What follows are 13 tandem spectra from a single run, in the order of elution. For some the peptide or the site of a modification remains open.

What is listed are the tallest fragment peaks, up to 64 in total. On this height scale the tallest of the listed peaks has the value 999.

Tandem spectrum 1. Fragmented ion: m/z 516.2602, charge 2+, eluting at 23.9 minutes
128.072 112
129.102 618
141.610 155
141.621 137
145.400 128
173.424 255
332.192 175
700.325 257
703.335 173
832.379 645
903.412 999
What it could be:
1. KAEGSP[+15.9949]NQGK [0.35]
Annotated peaks: [(332.192, "y3+"), (703.335, "y7+"), (832.379, "y8+"), (903.412, "y9+"), (700.325, "b7+"), (129.102, "y1-H2O+")]

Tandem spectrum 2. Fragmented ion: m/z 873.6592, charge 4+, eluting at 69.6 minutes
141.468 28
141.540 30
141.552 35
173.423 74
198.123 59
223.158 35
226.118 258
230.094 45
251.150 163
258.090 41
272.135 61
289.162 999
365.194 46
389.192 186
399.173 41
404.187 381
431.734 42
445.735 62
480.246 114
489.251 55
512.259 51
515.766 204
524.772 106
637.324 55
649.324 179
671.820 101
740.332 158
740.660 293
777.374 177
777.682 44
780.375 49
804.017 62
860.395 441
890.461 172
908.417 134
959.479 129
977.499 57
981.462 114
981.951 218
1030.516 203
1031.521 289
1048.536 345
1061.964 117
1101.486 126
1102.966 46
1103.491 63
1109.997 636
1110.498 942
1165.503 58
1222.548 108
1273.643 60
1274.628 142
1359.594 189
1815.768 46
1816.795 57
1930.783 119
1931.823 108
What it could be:
1. LHNFHQLSAPQPC[+57.0215]FTFSHPNRDPMIDN[+0.9840]NR [0.98]
Bonds covered: 15 of 28
Protein's organism: Homo sapiens
Annotated peaks: [(289.162, "y2+"), (404.187, "y3+"), (860.395, "y7+"), (671.820, "y11++"), (740.332, "y12++"), (981.462, "y16++"), (1109.997, "y18++"), (1222.548, "y20++"), (251.150, "b2+"), (365.194, "b3+"), (512.259, "b4+"), (649.324, "b5+"), (777.374, "b6+"), (389.192, "b6++"), (890.461, "b7+"), (445.735, "b7++"), (977.499, "b8+"), (489.251, "b8++"), (1048.536, "b9+"), (524.772, "b9++"), (1273.643, "b11+"), (637.324, "b11++"), (272.135, "y2-NH3+"), (1101.486, "y18-NH3++"), (1165.503, "y19-NH3++"), (959.479, "b8-H2O+"), (480.246, "b8-H2O++"), (1030.516, "b9-H2O+"), (1031.521, "b9-NH3+"), (515.766, "b9-H2O++"), (223.158, "a2+"), (198.123, "internal PQ-CO"), (226.118, "internal PQ"), (230.094, "internal PC[+57.0215]-CO"), (258.090, "internal PC[+57.0215]"), (1110.498, "y18++ isotope")]

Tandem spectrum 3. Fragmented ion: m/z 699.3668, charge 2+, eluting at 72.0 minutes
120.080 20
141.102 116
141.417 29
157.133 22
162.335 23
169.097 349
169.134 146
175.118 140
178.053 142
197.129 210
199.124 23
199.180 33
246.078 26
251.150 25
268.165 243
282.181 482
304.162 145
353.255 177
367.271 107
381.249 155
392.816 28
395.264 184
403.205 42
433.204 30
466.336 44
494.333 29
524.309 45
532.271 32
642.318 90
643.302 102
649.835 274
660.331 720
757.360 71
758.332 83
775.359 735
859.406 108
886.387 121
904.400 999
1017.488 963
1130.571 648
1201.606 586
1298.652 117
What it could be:
1. VPALLEN[+0.9840]QVEER [0.99]
Bonds covered: 11 of 11
Protein's organism: Homo sapiens
Annotated peaks: [(175.118, "y1+"), (304.162, "y2+"), (433.204, "y3+"), (532.271, "y4+"), (660.331, "y5+"), (775.359, "y6+"), (904.400, "y7+"), (1017.488, "y8+"), (1130.571, "y9+"), (1201.606, "y10+"), (1298.652, "y11+"), (649.835, "y11++"), (197.129, "b2+"), (268.165, "b3+"), (381.249, "b4+"), (494.333, "b5+"), (642.318, "y5-H2O+"), (643.302, "y5-NH3+"), (758.332, "y6-NH3+"), (886.387, "y7-H2O+"), (169.134, "a2+"), (353.255, "a4+"), (466.336, "a5+"), (141.102, "internal PA-CO"), (169.097, "internal PA"), (282.181, "internal PAL"), (395.264, "internal PALL"), (524.309, "internal PALLE")]

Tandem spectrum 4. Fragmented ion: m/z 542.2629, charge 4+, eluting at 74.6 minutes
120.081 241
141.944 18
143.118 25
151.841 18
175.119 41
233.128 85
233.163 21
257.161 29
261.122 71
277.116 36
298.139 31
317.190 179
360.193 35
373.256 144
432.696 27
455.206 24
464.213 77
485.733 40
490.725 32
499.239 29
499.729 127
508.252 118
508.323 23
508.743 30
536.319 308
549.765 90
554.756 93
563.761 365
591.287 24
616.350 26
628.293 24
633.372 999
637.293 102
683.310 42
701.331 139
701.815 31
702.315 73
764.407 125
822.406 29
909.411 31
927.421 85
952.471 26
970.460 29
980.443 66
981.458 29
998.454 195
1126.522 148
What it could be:
1. [+57.0215]-EKDRDPEAQFEMPYVVR [0.55]
2. EK[+57.0215]DRDPEAQFEMPYVVR [0.10]
Same sequence; the site is what is uncertain.
Annotated peaks for the first candidate: [(175.119, "y1+"), (373.256, "y3+"), (536.319, "y4+"), (633.372, "y5+"), (317.190, "y5++"), (764.407, "y6+"), (927.421, "b7+"), (464.213, "b7++"), (998.454, "b8+"), (499.729, "b8++"), (1126.522, "b9+"), (563.761, "b9++"), (637.293, "b10++"), (701.815, "b11++"), (257.161, "y2-NH3+"), (616.350, "y5-NH3+"), (298.139, "b2-NH3+"), (683.310, "b5-H2O+"), (909.411, "b7-H2O+"), (455.206, "b7-H2O++"), (980.443, "b8-H2O+"), (490.725, "b8-H2O++"), (554.756, "b9-H2O++"), (628.293, "b10-H2O++"), (970.460, "a8+"), (233.128, "internal PY-CO"), (261.122, "internal PY"), (277.116, "internal FE"), (360.193, "internal PYV"), (120.081, "Imm-F")]

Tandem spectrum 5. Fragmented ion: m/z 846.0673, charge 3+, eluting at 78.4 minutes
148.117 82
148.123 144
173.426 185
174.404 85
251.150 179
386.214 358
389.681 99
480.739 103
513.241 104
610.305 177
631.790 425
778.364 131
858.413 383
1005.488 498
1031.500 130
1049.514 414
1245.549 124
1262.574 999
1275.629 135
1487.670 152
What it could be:
1. LHN[+0.9840]FHQLSAPQPC[+57.0215]FTFSHPNR [0.80]
2. LHNFHQ[+0.9840]LSAPQPC[+57.0215]FTFSHPNR [0.05]
Same sequence; the site is what is uncertain.
Protein's organism: Homo sapiens
Annotated peaks for the first candidate: [(386.214, "y3+"), (610.305, "y5+"), (858.413, "y7+"), (1005.488, "y8+"), (1262.574, "y10+"), (631.790, "y10++"), (1487.670, "y12+"), (251.150, "b2+"), (513.241, "b4+"), (778.364, "b6+"), (389.681, "b6++"), (1049.514, "b9+"), (1245.549, "y10-NH3+"), (480.739, "b8-H2O++"), (1031.500, "b9-H2O+")]

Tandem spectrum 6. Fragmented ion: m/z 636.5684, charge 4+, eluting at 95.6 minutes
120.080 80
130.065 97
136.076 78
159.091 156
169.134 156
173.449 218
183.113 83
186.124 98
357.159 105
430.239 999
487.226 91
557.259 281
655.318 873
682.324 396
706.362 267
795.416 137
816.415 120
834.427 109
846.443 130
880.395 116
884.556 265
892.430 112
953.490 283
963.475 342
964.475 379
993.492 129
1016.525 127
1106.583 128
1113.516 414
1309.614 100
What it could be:
1. KVWYEWAVTAPVC[+57.0215]SAIHN[+0.9840]PTGR [0.90]
Bonds covered: 9 of 21
Protein's organism: Homo sapiens
Annotated peaks: [(430.239, "y4+"), (682.324, "y6+"), (795.416, "y7+"), (953.490, "y9+"), (1113.516, "y10+"), (557.259, "y10++"), (1309.614, "y12+"), (655.318, "y12++"), (706.362, "b5+"), (892.430, "b6+"), (963.475, "b7+"), (357.159, "internal PVC[+57.0215]"), (136.076, "Imm-Y"), (159.091, "Imm-W"), (964.475, "b7+ isotope")]

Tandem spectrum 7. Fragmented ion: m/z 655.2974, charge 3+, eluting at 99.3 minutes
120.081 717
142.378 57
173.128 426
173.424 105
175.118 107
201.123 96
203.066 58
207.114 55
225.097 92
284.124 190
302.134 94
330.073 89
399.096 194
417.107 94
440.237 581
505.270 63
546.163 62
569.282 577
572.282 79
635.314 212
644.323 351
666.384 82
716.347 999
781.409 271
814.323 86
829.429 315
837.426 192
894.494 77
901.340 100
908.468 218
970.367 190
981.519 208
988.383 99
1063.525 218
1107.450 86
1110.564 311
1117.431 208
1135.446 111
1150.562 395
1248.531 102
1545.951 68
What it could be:
1. C[+39.9949]GESFIHSSFLFEHQR [0.70]
Annotated peaks: [(175.118, "y1+"), (440.237, "y3+"), (569.282, "y4+"), (716.347, "y5+"), (829.429, "y6+"), (1063.525, "y8+"), (1150.562, "y9+"), (644.323, "y10++"), (330.073, "b3+"), (417.107, "b4+"), (814.323, "b7+"), (901.340, "b8+"), (988.383, "b9+"), (1135.446, "b10+"), (1248.531, "b11+"), (635.314, "y10-H2O++"), (399.096, "b4-H2O+"), (546.163, "b5-H2O+"), (970.367, "b9-H2O+"), (1117.431, "b10-H2O+"), (1107.450, "a10+"), (225.097, "internal HS"), (120.081, "Imm-F")]

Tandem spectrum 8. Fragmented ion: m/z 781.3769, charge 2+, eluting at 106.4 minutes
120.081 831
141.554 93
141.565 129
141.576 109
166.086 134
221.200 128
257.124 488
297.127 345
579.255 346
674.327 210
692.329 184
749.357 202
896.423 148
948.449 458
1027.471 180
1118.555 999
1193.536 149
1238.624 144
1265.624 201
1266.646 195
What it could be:
1. AANIPEHNTIGFMF [0.90]
Bonds covered: 5 of 13
Protein's organism: Homo sapiens
Annotated peaks: [(166.086, "y1+"), (297.127, "y2+"), (257.124, "b3+"), (948.449, "b9+"), (1118.555, "b11+"), (1265.624, "b12+"), (579.255, "internal PEHNT"), (692.329, "internal PEHNTI"), (120.081, "Imm-F")]

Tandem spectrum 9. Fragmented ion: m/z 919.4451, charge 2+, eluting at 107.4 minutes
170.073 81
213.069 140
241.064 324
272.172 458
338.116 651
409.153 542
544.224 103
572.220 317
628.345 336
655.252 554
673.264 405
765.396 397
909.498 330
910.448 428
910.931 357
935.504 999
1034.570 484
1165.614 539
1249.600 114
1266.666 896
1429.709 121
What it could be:
1. C[+39.9949]PPAYTMVGLHNLEPR [0.40]
Annotated peaks: [(272.172, "y2+"), (628.345, "y5+"), (765.396, "y6+"), (935.504, "y8+"), (1034.570, "y9+"), (1165.614, "y10+"), (1266.666, "y11+"), (241.064, "b2+"), (338.116, "b3+"), (409.153, "b4+"), (572.220, "b5+"), (673.264, "b6+"), (655.252, "b6-H2O+"), (213.069, "a2+"), (544.224, "a5+"), (910.931, "precursor-NH3++")]

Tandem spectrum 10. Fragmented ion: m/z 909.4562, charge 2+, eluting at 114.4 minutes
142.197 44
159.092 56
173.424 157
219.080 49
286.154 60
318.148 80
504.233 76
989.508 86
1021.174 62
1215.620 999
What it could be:
1. SMVWVPEGGMLQITNR [0.90]
Bonds covered: 5 of 15
Protein's organism: Homo sapiens
Annotated peaks: [(989.508, "y9+"), (1215.620, "y11+"), (219.080, "b2+"), (318.148, "b3+"), (504.233, "b4+"), (286.154, "internal VW"), (159.092, "Imm-W")]

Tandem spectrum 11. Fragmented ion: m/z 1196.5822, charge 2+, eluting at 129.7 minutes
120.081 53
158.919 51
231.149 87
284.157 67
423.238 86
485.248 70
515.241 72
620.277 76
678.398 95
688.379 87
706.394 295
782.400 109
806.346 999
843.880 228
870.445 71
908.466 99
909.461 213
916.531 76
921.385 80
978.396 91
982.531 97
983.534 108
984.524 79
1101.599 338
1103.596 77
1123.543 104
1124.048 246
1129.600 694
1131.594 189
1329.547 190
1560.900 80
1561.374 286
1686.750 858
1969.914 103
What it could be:
1. KFFPSVPLFGFFGN[+0.9840]GEIGC[+57.0215]DR [0.90]
Bonds covered: 8 of 20
Protein's organism: Homo sapiens
Annotated peaks: [(620.277, "y5+"), (806.346, "y7+"), (921.385, "y8+"), (978.396, "y9+"), (1329.547, "y12+"), (1686.750, "y15+"), (843.880, "y15++"), (1969.914, "y18+"), (423.238, "b3+"), (706.394, "b6+"), (916.531, "b8+"), (688.379, "b6-H2O+"), (1103.596, "b10-NH3+"), (678.398, "a6+"), (120.081, "Imm-F")]

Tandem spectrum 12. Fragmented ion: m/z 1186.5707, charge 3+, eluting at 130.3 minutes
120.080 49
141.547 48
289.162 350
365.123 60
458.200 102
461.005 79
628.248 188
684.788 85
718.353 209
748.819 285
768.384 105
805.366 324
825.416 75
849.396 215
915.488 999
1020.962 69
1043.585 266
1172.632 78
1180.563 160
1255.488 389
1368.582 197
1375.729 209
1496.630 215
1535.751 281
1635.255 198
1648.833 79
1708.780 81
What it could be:
1. RGEDLFMC[+57.0215]MDIQLVEALC[+57.0215]GFQKPISTLDNR with an M+1 precursor [0.80]
Annotated peaks: [(289.162, "y2+"), (915.488, "y8+"), (1043.585, "y9+"), (1375.729, "y12+"), (1535.751, "y13+"), (768.384, "y13++"), (1648.833, "y14+"), (458.200, "b4+"), (718.353, "b6+"), (849.396, "b7+"), (1255.488, "b10+"), (628.248, "b10++"), (1368.582, "b11+"), (684.788, "b11++"), (1496.630, "b12+"), (748.819, "b12++"), (805.366, "b13++"), (1708.780, "b14+"), (1180.563, "precursor-NH3+++"), (120.080, "Imm-F")]

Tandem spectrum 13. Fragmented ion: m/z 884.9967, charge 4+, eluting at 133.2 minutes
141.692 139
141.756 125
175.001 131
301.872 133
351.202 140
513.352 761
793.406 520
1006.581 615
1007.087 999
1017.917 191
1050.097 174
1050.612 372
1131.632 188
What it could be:
1. QEDLPPLPALSLYSPGLQQLAHLLLEADPIKR with an M+1 precursor [0.60]
Annotated peaks: [(513.352, "y4+"), (1006.581, "y18++"), (1050.097, "y19++"), (1131.632, "y20++"), (793.406, "b7+"), (1007.087, "y18++ isotope")]

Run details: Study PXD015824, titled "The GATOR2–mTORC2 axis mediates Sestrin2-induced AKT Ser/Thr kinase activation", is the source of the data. The sample was prepared from Homo sapiens. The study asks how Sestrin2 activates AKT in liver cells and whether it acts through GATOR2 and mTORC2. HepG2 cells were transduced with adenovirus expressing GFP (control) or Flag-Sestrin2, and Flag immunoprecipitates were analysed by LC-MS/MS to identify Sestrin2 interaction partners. Sample conditions: strain: HepG2; material: cell lysate; extract: anti-Flag pull-down; time: 24 h after adenovirus. Digested with trypsin. MS2 spectra: HCD, acquired on Orbitrap Fusion.